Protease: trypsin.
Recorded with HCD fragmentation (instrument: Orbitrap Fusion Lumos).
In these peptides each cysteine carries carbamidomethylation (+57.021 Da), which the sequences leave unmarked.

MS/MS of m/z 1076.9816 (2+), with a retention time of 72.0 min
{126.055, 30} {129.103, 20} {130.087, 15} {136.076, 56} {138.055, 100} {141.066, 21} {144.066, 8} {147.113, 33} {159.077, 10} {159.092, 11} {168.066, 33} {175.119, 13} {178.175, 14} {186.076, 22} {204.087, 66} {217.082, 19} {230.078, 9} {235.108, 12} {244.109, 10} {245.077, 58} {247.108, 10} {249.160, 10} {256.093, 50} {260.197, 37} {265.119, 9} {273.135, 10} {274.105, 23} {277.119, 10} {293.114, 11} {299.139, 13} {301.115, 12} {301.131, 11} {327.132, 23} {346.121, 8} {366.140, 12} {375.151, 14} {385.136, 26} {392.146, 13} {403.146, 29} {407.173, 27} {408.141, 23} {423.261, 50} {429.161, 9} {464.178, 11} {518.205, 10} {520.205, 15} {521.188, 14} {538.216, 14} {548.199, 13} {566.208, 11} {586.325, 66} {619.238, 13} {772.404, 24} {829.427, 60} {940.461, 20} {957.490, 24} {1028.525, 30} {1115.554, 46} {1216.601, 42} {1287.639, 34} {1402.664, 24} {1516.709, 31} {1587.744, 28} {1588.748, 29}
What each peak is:
147.113	y1
260.197	y2
423.261	y3
586.325	y4
772.404	y5
829.427	y6
957.490	y7
1028.525	y8
1115.554	y9
1216.601	y10
1287.639	y11
1402.664	y12
1516.709	y13
1587.744	y14
159.077	b2
274.105	b3
403.146	b4
566.208	b5
129.103	y1-H2O
130.087	y1-NH3
940.461	y7-NH3
141.066	b2-H2O
256.093	b3-H2O
385.136	b4-H2O
548.199	b5-H2O
619.238	b6-H2O
375.151	a4
538.216	a5
217.082	int(TD)
230.078	int(ND)
235.108	int(YA)
244.109	int(GW)
245.077	int(DE)
265.119	int(EY-CO)
293.114	int(EY)
299.139	int(YY-CO)
301.115	int(AND)
327.132	int(YY)
407.173	int(GWY)
408.141	int(DEY)
464.178	int(YAND)
136.076	Imm-Y
159.092	Imm-W
1588.748	y14 isotope
Ranked matches:
1) GTDEYANDATSAQGWYYLK - 0.99
Monoisotopic mass: 2151.9385 Da
Error: +4.7 ppm
Backbone bonds with an ion: 17 of 18
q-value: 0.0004
Precursor neutral mass: 2151.949 Da